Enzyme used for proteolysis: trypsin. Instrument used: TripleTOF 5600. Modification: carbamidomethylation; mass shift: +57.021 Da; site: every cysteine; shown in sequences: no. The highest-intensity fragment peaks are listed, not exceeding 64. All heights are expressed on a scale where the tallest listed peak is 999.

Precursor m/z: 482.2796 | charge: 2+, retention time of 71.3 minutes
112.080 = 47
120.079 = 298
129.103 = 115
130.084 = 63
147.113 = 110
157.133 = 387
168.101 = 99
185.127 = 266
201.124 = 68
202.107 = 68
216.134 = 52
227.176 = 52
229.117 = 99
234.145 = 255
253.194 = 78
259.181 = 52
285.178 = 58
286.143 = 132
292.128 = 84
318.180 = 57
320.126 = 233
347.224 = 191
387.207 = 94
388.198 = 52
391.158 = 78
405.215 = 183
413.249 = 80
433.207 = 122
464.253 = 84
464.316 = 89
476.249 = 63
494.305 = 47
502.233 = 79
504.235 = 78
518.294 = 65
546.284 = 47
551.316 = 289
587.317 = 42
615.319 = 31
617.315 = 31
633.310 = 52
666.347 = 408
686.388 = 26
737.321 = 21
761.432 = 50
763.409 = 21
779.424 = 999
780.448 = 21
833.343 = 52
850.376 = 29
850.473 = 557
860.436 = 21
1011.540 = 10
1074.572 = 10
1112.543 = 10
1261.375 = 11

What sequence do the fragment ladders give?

The precursor appears at m/z 482.2796 with charge 2+; its neutral mass is 962.545 Da.

For the y series, read from the C-terminus and start from water plus a proton (19.018):
y1 147.113: +128.095 = K
y2 234.145: +87.032 = S
y3 347.224: +113.079 = L/I
y4 494.305: +147.081 = F
y5 551.316: +57.011 = G
y6 666.347: +115.031 = D
y7 779.424: +113.077 = L/I
y8 850.473: +71.049 = A
Intact peptide (MH+) less the final y ion: 113.08 = L/I

Answer: the peptide is LALDGFLSK, with calculated mass 962.544 Da. These steps cannot tell L from I.

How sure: 99%
Fragment ions: Imm-F 120.079, y1-H2O 129.103, y1-NH3 130.084, y1 147.113, a2 157.133, b2 185.127, int. LS 201.124, y2-H2O 216.134, int. LD 229.117, y2 234.145, int. GFL 318.180, int. DGF 320.126, y3 347.224, int. GFLS 405.215, int. LDGF 433.207, y4 494.305, y5 551.316, y6 666.347, y7-H2O 761.432, y7 779.424, y8 850.473